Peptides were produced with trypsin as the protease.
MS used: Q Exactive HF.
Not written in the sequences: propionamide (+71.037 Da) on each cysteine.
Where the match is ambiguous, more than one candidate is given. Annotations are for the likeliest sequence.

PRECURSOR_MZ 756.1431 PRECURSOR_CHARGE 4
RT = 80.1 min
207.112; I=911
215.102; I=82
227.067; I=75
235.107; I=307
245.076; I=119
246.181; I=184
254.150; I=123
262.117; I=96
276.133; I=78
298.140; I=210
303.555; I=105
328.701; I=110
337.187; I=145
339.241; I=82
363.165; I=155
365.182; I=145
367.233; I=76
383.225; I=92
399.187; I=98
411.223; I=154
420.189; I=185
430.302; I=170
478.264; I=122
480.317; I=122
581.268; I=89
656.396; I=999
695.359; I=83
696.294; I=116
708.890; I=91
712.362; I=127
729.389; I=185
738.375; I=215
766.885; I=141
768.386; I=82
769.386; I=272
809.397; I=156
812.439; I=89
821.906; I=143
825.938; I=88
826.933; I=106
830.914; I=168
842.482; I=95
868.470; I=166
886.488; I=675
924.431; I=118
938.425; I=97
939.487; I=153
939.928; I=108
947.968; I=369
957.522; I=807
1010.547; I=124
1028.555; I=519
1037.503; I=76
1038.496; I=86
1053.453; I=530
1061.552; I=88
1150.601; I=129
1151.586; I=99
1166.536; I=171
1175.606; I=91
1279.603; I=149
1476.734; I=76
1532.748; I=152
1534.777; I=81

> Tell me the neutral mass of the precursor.
The calculation (m/z − 1.00728) × 4 returns 3020.543 Da.

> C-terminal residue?
Lysine, K.

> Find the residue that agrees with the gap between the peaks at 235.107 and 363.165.
A gap of 128.058 fits glutamine (Q), residue mass 128.059.

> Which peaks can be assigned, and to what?
* 246.181 = y(2) +VK
* 430.302 = y(4) +AI
* 656.396 = y(6) +PE
* 328.701 = y(6)^2
* 886.488 = y(8) +ET
* 957.522 = y(9) +A
* 1028.555 = y(10) +A
* 235.107 = b(2) +SF
* 363.165 = b(3) +Q
* 420.189 = b(4) +G
* 729.389 = b(7) +PVL
* 842.482 = b(8) +I
* 712.362 = b(15)^2
* 769.386 = b(16)^2 +N
* 825.938 = b(17)^2 +I
* 947.968 = b(19)^2 +ED
* 868.470 = y(8)-H2O
* 1010.547 = y(10)-H2O
* 207.112 = a(2)
* 215.102 = int(DV)
* 227.067 = int(ED-H2O)
* 245.076 = int(ED)
* 254.150 = int(GPV)
* 276.133 = int(FQ)
* 298.140 = int(PEA)
* 367.233 = int(GPVL)
* 399.187 = int(AETP)
* 411.223 = int(PEAI)
* 480.317 = int(PVLIG)

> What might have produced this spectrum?
SFQGPVLIGSSHGGVNIEDVAAETPEAIVK
Est. probability: 99%
Lower-ranked matches: none found
Probably mixed in: GGFVLLDGETFEVK [z=2] - b(3) 262.117, y(7) 809.397, y(8) 924.431, y(10) 1150.601